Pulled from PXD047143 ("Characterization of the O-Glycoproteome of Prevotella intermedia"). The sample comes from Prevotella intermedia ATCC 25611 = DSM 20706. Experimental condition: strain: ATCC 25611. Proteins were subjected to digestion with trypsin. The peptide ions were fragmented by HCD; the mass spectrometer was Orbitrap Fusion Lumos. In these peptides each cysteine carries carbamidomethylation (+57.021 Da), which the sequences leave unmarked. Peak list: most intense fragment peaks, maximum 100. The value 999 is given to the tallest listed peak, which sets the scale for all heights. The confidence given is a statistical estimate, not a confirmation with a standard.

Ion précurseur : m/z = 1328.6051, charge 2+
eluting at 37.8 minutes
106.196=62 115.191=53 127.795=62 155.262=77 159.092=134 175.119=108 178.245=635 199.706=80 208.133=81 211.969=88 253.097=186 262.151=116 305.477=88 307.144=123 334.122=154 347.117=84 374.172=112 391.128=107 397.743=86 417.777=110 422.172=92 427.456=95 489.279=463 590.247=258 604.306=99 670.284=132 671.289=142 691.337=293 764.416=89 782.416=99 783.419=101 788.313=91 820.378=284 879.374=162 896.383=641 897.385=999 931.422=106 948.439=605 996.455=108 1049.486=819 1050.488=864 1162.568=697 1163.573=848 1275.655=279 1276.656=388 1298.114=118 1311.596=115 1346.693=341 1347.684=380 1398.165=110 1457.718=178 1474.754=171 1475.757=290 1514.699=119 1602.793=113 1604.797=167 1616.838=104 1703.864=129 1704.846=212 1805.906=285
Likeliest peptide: WM[Oxidation]NEM[Oxidation]GATTQQAIITGAESDNISR
Certainty: weak, 50%
Not ruled out: WM[Oxidation]NEM[Oxidation]GATTQQAIITGAESDNLSR, weak, 50%
Mass alone cannot separate the I and L versions.
Observed mass: 2655.196 Da
Peak assignments, assuming the first: [(175.12, "y1 +R"), (262.15, "y2 +S"), (489.28, "y4 +NI"), (604.31, "y5 +D"), (691.34, "y6 +S"), (820.38, "y7 +E"), (948.44, "y9 +GA"), (1049.49, "y10 +T"), (1162.57, "y11 +I"), (1275.66, "y12 +I"), (1346.69, "y13 +A"), (1474.75, "y14 +Q"), (1703.86, "y16 +TQ"), (334.12, "b2 +WM[Oxidation]"), (1457.72, "y14-NH3"), (391.13, "M[Oxidation]NE internal"), (159.09, "imm W"), (1050.49, "y10 isotope"), (1163.57, "y11 isotope"), (1276.66, "y12 isotope"), (1475.76, "y14 isotope")]